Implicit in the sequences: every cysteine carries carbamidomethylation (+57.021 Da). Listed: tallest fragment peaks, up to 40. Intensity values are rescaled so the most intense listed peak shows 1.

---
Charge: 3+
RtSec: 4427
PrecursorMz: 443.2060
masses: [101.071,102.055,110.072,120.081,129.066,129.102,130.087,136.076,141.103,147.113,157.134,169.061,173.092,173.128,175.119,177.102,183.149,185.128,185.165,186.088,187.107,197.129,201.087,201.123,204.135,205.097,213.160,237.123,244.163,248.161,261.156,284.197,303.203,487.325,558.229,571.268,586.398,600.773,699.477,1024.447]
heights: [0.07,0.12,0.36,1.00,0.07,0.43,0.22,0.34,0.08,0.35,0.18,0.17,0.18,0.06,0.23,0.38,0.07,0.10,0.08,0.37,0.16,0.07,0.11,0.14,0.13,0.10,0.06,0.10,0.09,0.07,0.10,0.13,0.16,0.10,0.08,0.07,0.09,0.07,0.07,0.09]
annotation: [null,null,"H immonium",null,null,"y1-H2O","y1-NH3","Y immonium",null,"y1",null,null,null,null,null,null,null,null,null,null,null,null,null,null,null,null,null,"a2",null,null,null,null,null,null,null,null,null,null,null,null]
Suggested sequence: TYDLHICYDK (low)

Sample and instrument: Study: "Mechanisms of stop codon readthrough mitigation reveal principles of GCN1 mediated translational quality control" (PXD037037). Species in the dataset: Caenorhabditis elegans and Homo sapiens. The digesting enzyme was trypsin. These are HCD spectra acquired on Q Exactive HF.